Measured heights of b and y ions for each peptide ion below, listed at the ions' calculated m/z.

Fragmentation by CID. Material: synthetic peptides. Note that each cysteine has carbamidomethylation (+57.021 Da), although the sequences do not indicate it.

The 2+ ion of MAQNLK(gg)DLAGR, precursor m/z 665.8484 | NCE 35
203.0849:3.0%(b2) 232.1404:35.0%(y2) 266.1479:3.0%(y5 2+) 303.1775:39.0%(y3) 331.1435:16.0%(b3)
387.2169:8.0%(y6 2+) 416.2616:52.0%(y4) 443.7589:10.0%(y7 2+) 445.1864:11.0%(b4) 458.2213:2.0%(b7 2+)
500.7803:8.0%(y8 2+) 514.7633:12.0%(b8 2+) 531.2885:77.0%(y5) 550.2819:17.0%(b9 2+) 558.2704:45.0%(b5)
564.8096:32.0%(y9 2+) 578.7926:4.0%(b10 2+) 600.3282:42.0%(y10 2+) 773.4265:100.0%(y6) 800.4083:29.0%(b6)
886.5105:36.0%(y7) 915.4353:24.0%(b7) 1000.5534:58.0%(y8) 1028.5193:26.0%(b8) 1099.5564:37.0%(b9)
1128.6119:7.0%(y9) 1156.5779:13.0%(b10) 1199.6492:3.0%(y10)

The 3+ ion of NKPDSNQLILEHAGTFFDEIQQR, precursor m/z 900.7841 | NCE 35
431.2361:2.0%(y3) 455.2249:1.0%(b4) 544.3202:1.0%(y4) 656.2998:1.0%(b6) 673.3628:8.0%(y5)
695.3597:3.0%(b12 2+) 724.8495:3.0%(y12 2+) 730.8782:6.0%(b13 2+) 759.3890:2.0%(b14 2+) 784.3584:1.0%(b7)
788.3897:3.0%(y6) 789.3708:6.0%(y13 2+) 809.9128:3.0%(b15 2+) 845.9128:4.0%(y14 2+) 883.4470:6.0%(b16 2+)
935.4581:5.0%(y7) 956.9813:2.0%(b17 2+) 958.9969:2.0%(y16 2+) 1010.5266:3.0%(b9) 1014.4947:6.0%(b18 2+)
1079.0160:2.0%(b19 2+) 1080.0476:2.0%(y18 2+) 1082.5265:4.0%(y8) 1123.6106:9.0%(b10) 1135.5580:2.0%(b20 2+)
1181.0771:3.0%(y20 2+) 1183.5742:3.0%(y9) 1229.6035:100.0%(y21 2+) 1240.5957:11.0%(y10) 1252.6532:2.0%(b11)
1311.6328:6.0%(y11) 1448.6917:2.0%(y12)

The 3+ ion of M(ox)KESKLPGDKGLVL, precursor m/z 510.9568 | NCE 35
231.1703:4.0%(y2) 276.1376:5.0%(b2) 310.6573:2.0%(b5 2+) 344.2544:2.0%(y3) 367.1993:28.0%(b6 2+)
399.7396:100.0%(y8 2+) 401.2758:8.0%(y4) 405.1802:5.0%(b3) 415.7257:4.0%(b7 2+) 444.2364:6.0%(b8 2+)
456.2816:14.0%(y9 2+) 492.2122:10.0%(b4) 501.7499:16.0%(b9 2+) 529.3708:2.0%(y5) 563.8452:7.0%(y11 2+)
565.7974:5.0%(b10 2+) 594.3081:4.0%(b11 2+) 620.3073:21.0%(b5) 628.3665:17.0%(y12 2+) 644.3978:4.0%(y6)
650.8501:23.0%(b12 2+) 692.4139:4.0%(y13 2+) 700.3843:63.0%(b13 2+) 701.4192:17.0%(y7) 733.3913:32.0%(b6)
798.4720:35.0%(y8) 911.5560:2.0%(y9)